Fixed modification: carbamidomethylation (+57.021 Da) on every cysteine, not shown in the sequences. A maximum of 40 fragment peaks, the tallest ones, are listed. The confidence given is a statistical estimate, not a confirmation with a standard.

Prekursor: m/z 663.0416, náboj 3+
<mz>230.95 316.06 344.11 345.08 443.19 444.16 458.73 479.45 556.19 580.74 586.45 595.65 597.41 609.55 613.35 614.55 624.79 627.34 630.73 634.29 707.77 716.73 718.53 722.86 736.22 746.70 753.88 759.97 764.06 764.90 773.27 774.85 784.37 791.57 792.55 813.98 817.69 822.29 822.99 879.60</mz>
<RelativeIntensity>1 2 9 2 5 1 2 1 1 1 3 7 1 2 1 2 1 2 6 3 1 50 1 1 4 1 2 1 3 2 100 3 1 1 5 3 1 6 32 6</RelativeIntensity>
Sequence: DDLVLTACLAASRKRKGL
Match confidence: 90%
Chemical formula: C84H151N27O26S
Calculated monoisotopic mass: 1986.1044 Da
Bonds covered: 5 of 17
Protein: Plasma membrane ATPase 1 (pma1, P09627)
Species: Schizosaccharomyces pombe
Fragment assignments: 630.73 y(11)++, 716.73 y(13)++, 773.27 y(14)++, 822.99 y(15)++, 586.45 y(16)+++, 344.11 b(3), 443.19 b(4), 764.06 y(14)-H2O++, 444.16 b(4) isotope

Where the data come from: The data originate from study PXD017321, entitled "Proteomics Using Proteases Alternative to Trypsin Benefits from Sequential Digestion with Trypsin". Species sampled: Schizosaccharomyces pombe OY26. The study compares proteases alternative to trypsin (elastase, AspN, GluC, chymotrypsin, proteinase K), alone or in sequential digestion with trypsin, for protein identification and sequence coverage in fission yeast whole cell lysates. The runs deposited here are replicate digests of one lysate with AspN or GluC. Sample details: strain: oy26; material: whole cell lysate; extract: in-gel digest with AspN. Digestion: Asp-N. MS instrument: LTQ Orbitrap Elite | fragmentation: CID. Fragment m/z values are accurate only to about 0.5.